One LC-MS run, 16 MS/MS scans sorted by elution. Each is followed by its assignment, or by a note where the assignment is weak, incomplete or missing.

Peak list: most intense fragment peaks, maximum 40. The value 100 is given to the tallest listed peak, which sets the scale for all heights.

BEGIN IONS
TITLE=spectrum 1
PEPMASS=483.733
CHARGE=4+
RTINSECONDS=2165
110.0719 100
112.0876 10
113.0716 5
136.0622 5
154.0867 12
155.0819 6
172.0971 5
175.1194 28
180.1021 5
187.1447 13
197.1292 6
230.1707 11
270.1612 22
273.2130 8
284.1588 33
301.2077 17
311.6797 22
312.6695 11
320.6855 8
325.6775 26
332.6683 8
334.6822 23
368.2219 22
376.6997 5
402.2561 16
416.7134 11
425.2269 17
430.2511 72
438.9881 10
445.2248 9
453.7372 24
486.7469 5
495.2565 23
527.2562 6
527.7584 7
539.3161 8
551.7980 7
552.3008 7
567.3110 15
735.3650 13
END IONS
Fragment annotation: 175.1194 (y1), 301.2077 (b1), 430.2511 (b2), 567.3110 (b3), 284.1588 (b3^2+), 334.6822 (b4^2+), 552.3008 (y4-17), 376.6997 (y7-98^2+), 425.2269 (y8-98^2+), 453.7372 (y9-98^2+), 527.2562 (y10-98^2+), 325.6775 (b4-18^2+), 273.2130 (a1), 402.2561 (a2), 539.3161 (a3), 155.0819 (GP internal), 110.0719 (imm. H), 112.0876 (imm. R-17), 230.1707 (whole tag), 527.7584 (y10-98^2+ isotope)
Likeliest peptide: [TMT6plex]-AEHTLM[Oxidation]GPGGS[Phospho]THRR, likely; else [TMT6plex]-AEHTLM[Oxidation]GPGGST[Phospho]HRR, long shot
The fragments leave the site open.
Source protein: ARF GTPase-activating protein GIT1 (Git1, Q68FF6)
Protein positions: 497-511
Organism: Mus musculus

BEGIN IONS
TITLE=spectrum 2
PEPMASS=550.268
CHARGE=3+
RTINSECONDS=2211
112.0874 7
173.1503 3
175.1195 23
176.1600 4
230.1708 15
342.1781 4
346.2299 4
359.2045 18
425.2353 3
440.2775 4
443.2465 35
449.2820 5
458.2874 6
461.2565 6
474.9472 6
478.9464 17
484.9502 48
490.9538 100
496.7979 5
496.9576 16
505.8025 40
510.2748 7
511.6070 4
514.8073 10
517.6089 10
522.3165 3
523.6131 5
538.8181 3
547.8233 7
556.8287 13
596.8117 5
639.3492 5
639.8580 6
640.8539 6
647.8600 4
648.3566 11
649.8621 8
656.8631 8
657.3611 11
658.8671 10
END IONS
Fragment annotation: 175.1195 (y1), 359.2045 (y3), 342.1781 (y3-17), 505.8025 (y7-98^2+), 443.2465 (b3-98), 449.2820 (b5-98^2+), 596.8117 (b7-98^2+), 346.2299 (a2), 517.6089 (precursor-98^3+), 112.0874 (imm. R-17), 230.1708 (whole tag)
Likeliest peptide: [TMT6plex]-GSS[Phospho]PK[TMT6plex]QS[Phospho]PSR, likely; else [TMT6plex]-GS[Phospho]SPK[TMT6plex]QS[Phospho]PSR, long shot
The fragments leave the site open.
Source protein: Catenin delta-2 (Ctnnd2, O35927)
Protein positions: 294-303
Organism: Mus musculus

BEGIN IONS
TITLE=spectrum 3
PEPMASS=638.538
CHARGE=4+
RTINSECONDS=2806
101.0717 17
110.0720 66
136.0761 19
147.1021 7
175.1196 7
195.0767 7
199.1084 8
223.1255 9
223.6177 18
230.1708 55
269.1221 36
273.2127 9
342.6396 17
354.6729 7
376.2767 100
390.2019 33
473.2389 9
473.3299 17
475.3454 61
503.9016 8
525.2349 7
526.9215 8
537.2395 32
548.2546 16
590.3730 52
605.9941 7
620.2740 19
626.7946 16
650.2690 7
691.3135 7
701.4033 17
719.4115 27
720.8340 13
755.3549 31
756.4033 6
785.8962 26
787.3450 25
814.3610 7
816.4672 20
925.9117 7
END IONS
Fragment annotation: 376.2767 (y1), 475.3454 (y2), 590.3730 (y3), 719.4115 (y4), 816.4672 (y5), 390.2019 (b1), 537.2395 (b2), 701.4033 (y4-18), 785.8962 (y11-98^2+), 925.9117 (y13-17^2+), 473.2389 (b2-64), 620.2740 (b3-64), 691.3135 (b4-64), 101.0717 (imm. Q), 110.0720 (imm. H), 136.0761 (imm. Y), 230.1708 (whole tag)
Likeliest peptide: [TMT6plex]-C[Carbamidomethyl]M[Oxidation]M[Oxidation]AQYNRHDS[Phospho]PEDVK[TMT6plex], near certain
Modifications: a TMT 6/10/11-plex tag on the N-terminus, carbamidomethylation on C1, oxidation on M2, oxidation on M3, phosphorylation on S11 and a TMT 6/10/11-plex tag on K16
Source protein: Stress-induced-phosphoprotein 1 (Stip1, Q60864)
Protein positions: 471-486
Organism: Mus musculus

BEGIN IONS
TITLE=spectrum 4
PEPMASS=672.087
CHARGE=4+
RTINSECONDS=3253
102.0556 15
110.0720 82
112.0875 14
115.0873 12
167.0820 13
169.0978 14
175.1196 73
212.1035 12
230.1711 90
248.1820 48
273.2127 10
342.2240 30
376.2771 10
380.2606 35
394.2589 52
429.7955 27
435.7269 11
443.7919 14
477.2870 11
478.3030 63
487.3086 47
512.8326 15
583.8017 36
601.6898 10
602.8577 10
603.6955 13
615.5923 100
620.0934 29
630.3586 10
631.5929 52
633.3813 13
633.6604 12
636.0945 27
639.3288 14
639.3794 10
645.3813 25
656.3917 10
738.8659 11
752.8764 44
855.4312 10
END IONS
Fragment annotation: 175.1196 (y1), 394.2589 (b3^2+), 443.7919 (b4^2+), 855.4312 (y7-17), 478.3030 (b5-98^2+), 273.2127 (a1), 102.0556 (imm. E), 112.0875 (imm. R-17), 230.1711 (whole tag)
Likeliest peptide: [TMT6plex]-AK[TMT6plex]EVS[Phospho]PM[Oxidation]SAPNM[Oxidation]PSIERDR, toss-up; else [TMT6plex]-AK[TMT6plex]EVSPM[Oxidation]S[Phospho]APNM[Oxidation]PSIERDR, long shot
The fragments leave the site open.

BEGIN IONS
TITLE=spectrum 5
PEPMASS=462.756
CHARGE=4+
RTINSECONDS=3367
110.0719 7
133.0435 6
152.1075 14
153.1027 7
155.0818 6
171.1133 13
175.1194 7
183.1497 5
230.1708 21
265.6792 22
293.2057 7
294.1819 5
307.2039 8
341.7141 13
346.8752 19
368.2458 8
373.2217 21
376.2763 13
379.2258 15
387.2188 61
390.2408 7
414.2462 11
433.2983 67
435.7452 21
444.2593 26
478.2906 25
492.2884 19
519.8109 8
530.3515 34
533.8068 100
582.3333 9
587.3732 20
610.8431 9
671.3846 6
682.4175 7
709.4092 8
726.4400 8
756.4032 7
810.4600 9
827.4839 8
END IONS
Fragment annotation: 376.2763 (y1), 433.2983 (y2), 530.3515 (y3), 265.6792 (y3^2+), 587.3732 (y4), 307.2039 (b3^2+), 387.2188 (b4^2+), 435.7452 (b5^2+), 492.2884 (b6^2+), 756.4032 (b4-17), 533.8068 (b7-98^2+), 582.3333 (b8-98^2+), 610.8431 (b9-98^2+), 155.0818 (PG internal), 133.0435 (imm. C(cam)), 230.1708 (whole tag)
Likeliest peptide: [TMT6plex]-RQVC[Carbamidomethyl]PLT[Phospho]PGPGK[TMT6plex], near certain
Modifications: a TMT 6/10/11-plex tag on the N-terminus, carbamidomethylation on C4, phosphorylation on T7 and a TMT 6/10/11-plex tag on K12
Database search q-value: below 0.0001
Source protein: Phospholipid transfer protein C2CD2L (C2cd2l, Q80X80)
Protein positions: 382-393
Organism: Mus musculus

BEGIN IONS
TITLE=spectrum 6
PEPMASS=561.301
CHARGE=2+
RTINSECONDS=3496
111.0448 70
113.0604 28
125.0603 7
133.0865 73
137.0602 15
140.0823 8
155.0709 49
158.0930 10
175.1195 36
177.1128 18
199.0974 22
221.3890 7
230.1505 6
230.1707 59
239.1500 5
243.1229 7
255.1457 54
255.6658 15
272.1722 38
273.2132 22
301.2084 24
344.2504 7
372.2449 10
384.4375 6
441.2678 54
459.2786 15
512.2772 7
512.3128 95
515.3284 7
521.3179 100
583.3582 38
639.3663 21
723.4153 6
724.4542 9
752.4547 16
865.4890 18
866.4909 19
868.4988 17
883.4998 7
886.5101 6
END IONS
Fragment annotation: 175.1195 (y1), 272.1722 (y2), 583.3582 (y5), 301.2084 (b1), 372.2449 (b2), 158.0930 (y1-17), 255.1457 (y2-17), 723.4153 (y7-98), 441.2678 (b3-98), 639.3663 (b5-98), 752.4547 (b6-98), 273.2132 (a1), 344.2504 (a2), 512.3128 (precursor-98^2+), 230.1707 (whole tag)
Likeliest peptide: [TMT6plex]-AAS[Phospho]PTLPR, near certain
Modifications: a TMT 6/10/11-plex tag on the N-terminus and phosphorylation on S3
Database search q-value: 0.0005
Source protein: Envoplakin (Evpl, Q9D952)
Protein positions: 2024-2031
Organism: Mus musculus

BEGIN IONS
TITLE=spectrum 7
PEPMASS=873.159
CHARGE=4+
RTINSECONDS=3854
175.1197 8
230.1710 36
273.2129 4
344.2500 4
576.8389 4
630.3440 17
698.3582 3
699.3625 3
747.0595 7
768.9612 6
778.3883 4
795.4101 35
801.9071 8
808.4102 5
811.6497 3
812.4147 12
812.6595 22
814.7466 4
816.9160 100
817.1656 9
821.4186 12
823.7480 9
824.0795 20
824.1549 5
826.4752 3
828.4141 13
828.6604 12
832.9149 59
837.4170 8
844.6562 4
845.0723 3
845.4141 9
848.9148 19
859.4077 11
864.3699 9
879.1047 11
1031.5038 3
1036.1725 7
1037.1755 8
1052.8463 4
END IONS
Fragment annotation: 175.1197 (y1), 859.4077 (y7), 630.3440 (b3), 698.3582 (y6-64), 795.4101 (y7-64), 699.3625 (b4-98), 230.1710 (whole tag)
Likeliest peptide: [TMT6plex]-REDS[Phospho]M[Oxidation]EDRGEEDDSLAIK[TMT6plex]PPQQM[Oxidation]SR, long shot; else [TMT6plex]-REDSM[Oxidation]EDRGEEDDS[Phospho]LAIK[TMT6plex]PPQQM[Oxidation]SR, long shot
The fragments leave the site open.

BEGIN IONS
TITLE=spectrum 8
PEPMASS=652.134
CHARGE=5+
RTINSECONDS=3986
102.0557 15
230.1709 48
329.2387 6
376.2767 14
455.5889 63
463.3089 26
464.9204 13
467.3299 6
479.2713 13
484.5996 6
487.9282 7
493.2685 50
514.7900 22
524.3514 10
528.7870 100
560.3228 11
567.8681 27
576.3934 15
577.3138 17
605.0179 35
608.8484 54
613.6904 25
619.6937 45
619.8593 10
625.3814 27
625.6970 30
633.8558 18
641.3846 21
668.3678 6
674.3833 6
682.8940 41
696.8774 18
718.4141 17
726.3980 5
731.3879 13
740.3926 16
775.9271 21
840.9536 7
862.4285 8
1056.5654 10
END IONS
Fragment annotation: 376.2767 (y1), 463.3089 (y2), 576.3934 (y3), 467.3299 (y4^2+), 524.3514 (y5^2+), 567.8681 (y6^2+), 625.3814 (y7^2+), 682.8940 (y8^2+), 718.4141 (y9^2+), 775.9271 (y10^2+), 493.2685 (b7^2+), 1056.5654 (b8), 528.7870 (b8^2+), 577.3138 (b9^2+), 633.8558 (b10^2+), 674.3833 (y8-17^2+), 668.3678 (b11-98^2+), 696.8774 (b12-98^2+), 740.3926 (b13-98^2+), 862.4285 (b15-98^2+), 102.0557 (imm. E), 230.1709 (whole tag)
Likeliest peptide: [TMT6plex]-TARPNSEAPLS[Phospho]GSEDADDSNK[TMT6plex]LSK[TMT6plex], very likely
Modifications: a TMT 6/10/11-plex tag on the N-terminus, phosphorylation on S11, a TMT 6/10/11-plex tag on K21 and a TMT 6/10/11-plex tag on K24
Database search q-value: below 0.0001
Source protein: Eukaryotic translation initiation factor 5B (Eif5b, Q05D44)
Protein positions: 127-150
Organism: Mus musculus

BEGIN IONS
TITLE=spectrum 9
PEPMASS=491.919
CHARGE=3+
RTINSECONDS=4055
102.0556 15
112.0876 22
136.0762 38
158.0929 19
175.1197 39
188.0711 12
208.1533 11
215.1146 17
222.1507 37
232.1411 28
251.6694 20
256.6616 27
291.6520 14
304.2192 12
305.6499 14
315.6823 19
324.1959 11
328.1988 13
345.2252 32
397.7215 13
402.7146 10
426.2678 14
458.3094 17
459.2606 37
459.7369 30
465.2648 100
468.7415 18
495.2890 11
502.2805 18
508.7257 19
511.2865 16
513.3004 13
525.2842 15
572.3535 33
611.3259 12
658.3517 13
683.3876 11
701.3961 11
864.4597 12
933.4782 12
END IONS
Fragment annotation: 175.1197 (y1), 232.1411 (y2), 345.2252 (y3), 458.3094 (y4), 572.3535 (y5), 701.3961 (y6), 864.4597 (y7), 222.1507 (b2^2+), 305.6499 (b3^2+), 508.7257 (b6^2+), 158.0929 (y1-17), 215.1146 (y2-17), 328.1988 (y3-17), 683.3876 (y6-18), 933.4782 (y8-98), 426.2678 (b2-17), 256.6616 (b3-98^2+), 402.7146 (b5-98^2+), 459.7369 (b6-98^2+), 459.2606 (precursor-98^3+), 102.0556 (imm. E), 112.0876 (imm. R-17), 136.0762 (imm. Y)
Likeliest peptide: [TMT6plex]-GRS[Phospho]YENLLGR, near certain
Modifications: a TMT 6/10/11-plex tag on the N-terminus and phosphorylation on S3
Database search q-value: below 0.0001
Source protein: Apical junction component 1 homolog (Ajm1, A2AJA9)
Protein positions: 466-475
Organism: Mus musculus

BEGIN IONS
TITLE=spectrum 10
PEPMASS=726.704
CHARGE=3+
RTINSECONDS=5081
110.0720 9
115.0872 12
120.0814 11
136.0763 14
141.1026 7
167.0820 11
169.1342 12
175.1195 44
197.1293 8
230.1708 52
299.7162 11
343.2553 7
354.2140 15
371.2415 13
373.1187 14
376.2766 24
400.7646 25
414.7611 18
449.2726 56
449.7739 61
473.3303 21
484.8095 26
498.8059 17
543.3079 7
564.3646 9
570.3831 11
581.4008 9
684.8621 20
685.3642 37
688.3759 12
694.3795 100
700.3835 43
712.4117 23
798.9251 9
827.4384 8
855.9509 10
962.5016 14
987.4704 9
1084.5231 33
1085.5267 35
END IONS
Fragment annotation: 175.1195 (y1), 371.2415 (y3), 712.4117 (y6), 827.4384 (y7), 987.4704 (y8), 1084.5231 (y9), 343.2553 (b1), 299.7162 (b3^2+), 414.7611 (b5^2+), 354.2140 (y3-17), 581.4008 (b3-17), 449.2726 (b6-98^2+), 498.8059 (b7-98^2+), 684.8621 (b10-98^2+), 373.1187 (PC[Carbamidomethyl]D internal), 230.1708 (whole tag), 449.7739 (b6-98^2+ isotope), 1085.5267 (y9 isotope)
Likeliest peptide: [TMT6plex]-LVRTES[Phospho]VPC[Carbamidomethyl]DINNPVR, near certain
Modifications: a TMT 6/10/11-plex tag on the N-terminus, phosphorylation on S6 and carbamidomethylation on C9
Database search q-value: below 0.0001
Source protein: Kinase suppressor of Ras 2 (Ksr2, Q3UVC0)
Protein positions: 470-485
Organism: Mus musculus

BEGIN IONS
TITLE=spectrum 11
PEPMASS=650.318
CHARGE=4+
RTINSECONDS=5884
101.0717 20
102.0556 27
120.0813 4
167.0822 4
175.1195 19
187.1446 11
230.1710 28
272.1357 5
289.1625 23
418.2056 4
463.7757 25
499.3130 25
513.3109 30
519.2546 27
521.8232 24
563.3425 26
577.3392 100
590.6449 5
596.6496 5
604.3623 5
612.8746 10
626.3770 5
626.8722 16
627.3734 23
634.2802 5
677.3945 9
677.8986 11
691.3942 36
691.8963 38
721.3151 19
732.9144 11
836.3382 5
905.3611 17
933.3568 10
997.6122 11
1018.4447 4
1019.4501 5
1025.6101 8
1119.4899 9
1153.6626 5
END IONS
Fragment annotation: 175.1195 (y1), 289.1625 (y2), 418.2056 (y3), 519.2546 (y4), 634.2802 (y5), 721.3151 (y6), 836.3382 (y7), 463.7757 (b6^2+), 1025.6101 (b7), 513.3109 (b7^2+), 1153.6626 (b8), 577.3392 (b8^2+), 626.8722 (b9^2+), 691.3942 (b10^2+), 272.1357 (y2-17), 905.3611 (y8-98), 1018.4447 (y9-98), 1119.4899 (y10-98), 732.9144 (b11-18^2+), 997.6122 (a7), 101.0717 (imm. Q), 102.0556 (imm. E), 230.1710 (whole tag), 627.3734 (b9^2+ isotope), 691.8963 (b10^2+ isotope), 1019.4501 (y9-98 isotope)
Likeliest peptide: [TMT6plex]-WRPSIGVQVETIS[Phospho]DSDTENR, very likely; else [TMT6plex]-WRPSIGVQVET[Phospho]ISDSDTENR, long shot
The fragments leave the site open.
Modifications: a TMT 6/10/11-plex tag on the N-terminus and phosphorylation on S13
Source protein: Disks large-associated protein 3 (Dlgap3, Q6PFD5)
Protein positions: 629-648
Organism: Mus musculus

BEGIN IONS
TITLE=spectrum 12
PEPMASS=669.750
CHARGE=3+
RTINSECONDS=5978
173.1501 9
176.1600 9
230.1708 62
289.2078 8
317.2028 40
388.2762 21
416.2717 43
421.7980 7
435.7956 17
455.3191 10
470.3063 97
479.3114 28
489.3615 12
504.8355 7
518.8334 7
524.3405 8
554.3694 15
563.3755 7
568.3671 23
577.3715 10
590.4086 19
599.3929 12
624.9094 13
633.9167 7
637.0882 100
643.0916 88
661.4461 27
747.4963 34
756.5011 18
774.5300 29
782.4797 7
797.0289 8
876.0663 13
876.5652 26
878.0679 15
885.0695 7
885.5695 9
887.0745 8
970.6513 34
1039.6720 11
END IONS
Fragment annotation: 489.3615 (y2), 590.4086 (y3), 661.4461 (y4), 774.5300 (y5), 970.6513 (y7), 317.2028 (b1), 416.2717 (b2), 435.7956 (b4^2+), 1039.6720 (y8-98), 747.4963 (y10-98^2+), 797.0289 (y11-98^2+), 470.3063 (b5-98^2+), 518.8334 (b6-98^2+), 568.3671 (b7-98^2+), 624.9094 (b8-98^2+), 289.2078 (a1), 388.2762 (a2), 637.0882 (precursor-98^3+), 455.3191 (PK[TMT6plex] internal), 230.1708 (whole tag)
Likeliest peptide: [TMT6plex]-SVPK[TMT6plex]S[Phospho]PVLATK[TMT6plex]L, near certain
Modifications: a TMT 6/10/11-plex tag on the N-terminus, a TMT 6/10/11-plex tag on K4, phosphorylation on S5 and a TMT 6/10/11-plex tag on K11
Source protein: Solute carrier family 26 member 6 (Slc26a6, Q8CIW6)
Protein positions: 747-758
Organism: Mus musculus

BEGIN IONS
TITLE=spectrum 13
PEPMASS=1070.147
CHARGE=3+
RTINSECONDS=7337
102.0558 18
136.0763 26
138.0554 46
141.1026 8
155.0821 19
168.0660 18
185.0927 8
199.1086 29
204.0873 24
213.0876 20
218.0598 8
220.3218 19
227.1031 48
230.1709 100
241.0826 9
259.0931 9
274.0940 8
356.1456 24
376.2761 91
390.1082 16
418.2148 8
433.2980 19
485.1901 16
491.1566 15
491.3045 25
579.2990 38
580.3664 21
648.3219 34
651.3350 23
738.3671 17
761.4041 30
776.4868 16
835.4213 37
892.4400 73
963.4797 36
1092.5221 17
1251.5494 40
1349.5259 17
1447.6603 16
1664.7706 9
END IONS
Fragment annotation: 376.2761 (y1), 491.3045 (y2), 651.3350 (y3), 738.3671 (y4), 835.4213 (y5), 418.2148 (y5^2+), 892.4400 (y6), 963.4797 (y7), 1092.5221 (y8), 1447.6603 (y11), 579.2990 (b3), 1349.5259 (b10), 648.3219 (b4-98), 761.4041 (b5-98), 1251.5494 (b10-98), 155.0821 (GP internal), 185.0927 (PS internal), 199.1086 (PE-28 internal), 213.0876 (DP internal), 218.0598 (GC[Carbamidomethyl] internal), 227.1031 (PE internal), 241.0826 (EE-18 internal), 259.0931 (EE internal), 356.1456 (PEE internal), 390.1082 (GC[Carbamidomethyl]GD internal), 485.1901 (PEEE internal), 102.0558 (imm. E), 230.1709 (whole tag)
Likeliest peptide: [TMT6plex]-SFDS[Phospho]LTGC[Carbamidomethyl]GDIIADPEEEAGPSC[Carbamidomethyl]DK[TMT6plex], likely; else [TMT6plex]-SFDSLT[Phospho]GC[Carbamidomethyl]GDIIADPEEEAGPSC[Carbamidomethyl]DK[TMT6plex], long shot
The fragments leave the site open.
Source protein: APC membrane recruitment protein 2 (Amer2, Q8CCJ4)
Protein positions: 375-399
Organism: Mus musculus

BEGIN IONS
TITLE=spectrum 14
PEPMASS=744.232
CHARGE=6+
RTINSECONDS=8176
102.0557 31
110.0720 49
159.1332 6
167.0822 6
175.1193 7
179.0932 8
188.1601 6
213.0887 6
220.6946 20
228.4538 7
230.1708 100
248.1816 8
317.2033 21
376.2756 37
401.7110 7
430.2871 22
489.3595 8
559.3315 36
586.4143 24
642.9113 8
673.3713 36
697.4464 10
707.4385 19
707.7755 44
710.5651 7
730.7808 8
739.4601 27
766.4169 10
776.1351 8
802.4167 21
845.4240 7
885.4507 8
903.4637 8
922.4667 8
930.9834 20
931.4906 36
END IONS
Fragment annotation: 376.2756 (y1), 489.3595 (y2), 586.4143 (y3), 317.2033 (b1), 430.2871 (b2), 559.3315 (b3), 673.3713 (b4), 802.4167 (b5), 903.4637 (b6), 930.9834 (b12^2+), 697.4464 (y4-17), 885.4507 (b6-18), 922.4667 (b12-17^2+), 213.0887 (PD internal), 102.0557 (imm. E), 110.0720 (imm. H), 230.1708 (whole tag), 931.4906 (b12^2+ isotope)
Likeliest peptide: [TMT6plex]-SLENETLNK[TMT6plex]EEDC[Carbamidomethyl]HS[Phospho]PTSK[TMT6plex]PLK[TMT6plex]PDQPLK[TMT6plex], likely; else [TMT6plex]-SLENETLNK[TMT6plex]EEDC[Carbamidomethyl]HSPTS[Phospho]K[TMT6plex]PLK[TMT6plex]PDQPLK[TMT6plex], long shot; else [TMT6plex]-SLENETLNK[TMT6plex]EEDC[Carbamidomethyl]HSPT[Phospho]SK[TMT6plex]PLK[TMT6plex]PDQPLK[TMT6plex], long shot
The fragments leave the site open.
Source protein: Eukaryotic translation initiation factor 4B (Eif4b, Q3TLQ9)
Protein positions: 445-472
Organism: Mus musculus

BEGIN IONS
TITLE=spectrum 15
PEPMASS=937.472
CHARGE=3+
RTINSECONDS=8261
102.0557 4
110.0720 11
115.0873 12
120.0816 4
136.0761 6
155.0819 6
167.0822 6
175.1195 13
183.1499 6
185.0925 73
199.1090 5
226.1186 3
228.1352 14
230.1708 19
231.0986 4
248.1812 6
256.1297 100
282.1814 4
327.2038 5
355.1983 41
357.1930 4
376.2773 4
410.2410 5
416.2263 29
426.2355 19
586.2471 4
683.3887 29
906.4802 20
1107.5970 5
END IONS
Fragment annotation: 175.1195 (y1), 416.2263 (y4), 683.3887 (y7), 185.0925 (b2), 256.1297 (b3), 355.1983 (b4), 426.2355 (b5), 906.4802 (y10-98), 167.0822 (b2-18), 228.1352 (a3), 327.2038 (a4), 155.0819 (GP internal), 226.1186 (AGP internal), 282.1814 (PLA internal), 410.2410 (PLAAG internal), 102.0557 (imm. E)
Likeliest peptide: [Acetyl]-AAAVAGPLAAGGEEAAASVSLPGS[Phospho]PGLPGSR, likely; else [Acetyl]-AAAVAGPLAAGGEEAAASVS[Phospho]LPGSPGLPGSR, long shot
The fragments leave the site open.

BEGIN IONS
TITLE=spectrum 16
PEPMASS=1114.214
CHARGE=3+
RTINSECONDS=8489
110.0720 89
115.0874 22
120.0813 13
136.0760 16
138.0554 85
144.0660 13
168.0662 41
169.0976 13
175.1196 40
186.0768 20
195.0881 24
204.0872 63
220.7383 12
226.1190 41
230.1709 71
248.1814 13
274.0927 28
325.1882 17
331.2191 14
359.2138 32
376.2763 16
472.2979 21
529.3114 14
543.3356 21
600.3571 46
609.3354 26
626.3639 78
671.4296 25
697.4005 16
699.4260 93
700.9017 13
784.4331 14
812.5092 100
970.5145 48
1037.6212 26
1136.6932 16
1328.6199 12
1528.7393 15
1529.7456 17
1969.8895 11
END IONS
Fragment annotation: 175.1196 (y1), 529.3114 (y5), 626.3639 (y6), 697.4005 (y7), 784.4331 (y8), 970.5145 (y9), 1328.6199 (y12), 1528.7393 (y14), 359.2138 (b1), 472.2979 (b2), 543.3356 (b3), 600.3571 (b4), 699.4260 (b5), 812.5092 (b6), 1037.6212 (b8), 1136.6932 (b9), 609.3354 (y6-17), 331.2191 (a1), 671.4296 (a5), 169.0976 (AP internal), 195.0881 (HG internal), 226.1190 (PQ internal), 325.1882 (PQV internal), 110.0720 (imm. H), 230.1709 (whole tag), 1529.7456 (y14 isotope)
Likeliest peptide: [TMT6plex]-ELAGVLPQVHGS[Phospho]WESLNEDWSAPPASVR, very likely; else [TMT6plex]-ELAGVLPQVHGSWES[Phospho]LNEDWSAPPASVR, long shot
The fragments leave the site open.
Modifications: a TMT 6/10/11-plex tag on the N-terminus and phosphorylation on S12
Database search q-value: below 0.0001
Source protein: CDC42 effector protein 1 (Cdc42ep1, A0A0R4J0S1)
Protein positions: 357-384
Organism: Mus musculus

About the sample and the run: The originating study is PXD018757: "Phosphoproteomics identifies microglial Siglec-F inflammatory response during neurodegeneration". The sample was prepared from Mus musculus. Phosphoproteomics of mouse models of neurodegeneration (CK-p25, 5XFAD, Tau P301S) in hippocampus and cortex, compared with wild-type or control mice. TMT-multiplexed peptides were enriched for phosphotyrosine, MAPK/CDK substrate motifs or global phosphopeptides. Conditions of this sample: method: TMT labelled, phosphopeptide enrichment, LC-MS/MS. Cleavage enzyme: trypsin. How were the ions fragmented? By HCD.